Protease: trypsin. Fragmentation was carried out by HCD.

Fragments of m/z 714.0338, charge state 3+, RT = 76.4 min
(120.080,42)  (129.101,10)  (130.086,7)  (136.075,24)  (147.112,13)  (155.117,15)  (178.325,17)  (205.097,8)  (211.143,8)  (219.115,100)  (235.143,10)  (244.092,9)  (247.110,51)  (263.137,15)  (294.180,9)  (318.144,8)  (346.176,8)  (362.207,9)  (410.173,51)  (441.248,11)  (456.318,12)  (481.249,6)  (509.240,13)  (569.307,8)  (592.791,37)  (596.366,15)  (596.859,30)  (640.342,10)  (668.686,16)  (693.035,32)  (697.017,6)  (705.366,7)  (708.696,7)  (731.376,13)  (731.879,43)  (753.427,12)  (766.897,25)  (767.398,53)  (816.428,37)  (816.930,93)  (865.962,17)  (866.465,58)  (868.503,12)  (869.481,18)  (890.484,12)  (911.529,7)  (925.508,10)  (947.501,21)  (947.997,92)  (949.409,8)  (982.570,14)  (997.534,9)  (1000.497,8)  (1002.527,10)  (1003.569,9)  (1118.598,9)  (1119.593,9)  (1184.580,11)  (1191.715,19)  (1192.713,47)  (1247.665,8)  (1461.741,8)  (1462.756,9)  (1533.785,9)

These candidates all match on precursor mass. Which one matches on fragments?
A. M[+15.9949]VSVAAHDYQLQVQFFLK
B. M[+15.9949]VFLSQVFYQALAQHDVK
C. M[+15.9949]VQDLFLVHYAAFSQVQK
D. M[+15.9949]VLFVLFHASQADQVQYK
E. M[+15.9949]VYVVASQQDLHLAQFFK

Answer: E (M[+15.9949]VYVVASQQDLHLAQFFK). How many b and y ions does each candidate match? 3 for A, 4 for B, 3 for C, 3 for D and 18 for E.

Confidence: near certain
Annotated peaks: y1 147.11, y2 294.18, y3 441.25, y4 569.31, y5 640.34, y6 753.43, y7 890.48, y8 1003.57, y9 1118.60, y12 1461.74, y12++ 731.38, y13++ 766.90, y14++ 816.43, y15++ 865.96, y16++ 947.50, b2 247.11, b3 410.17, b4 509.24, y1-H2O 129.10, y1-NH3 130.09, b3-CH4SO 346.18, a2 219.12, a4 481.25, int. VYV 362.21, Imm-F 120.08, Imm-Y 136.08, y9 isotope 1119.59, y12 isotope 1462.76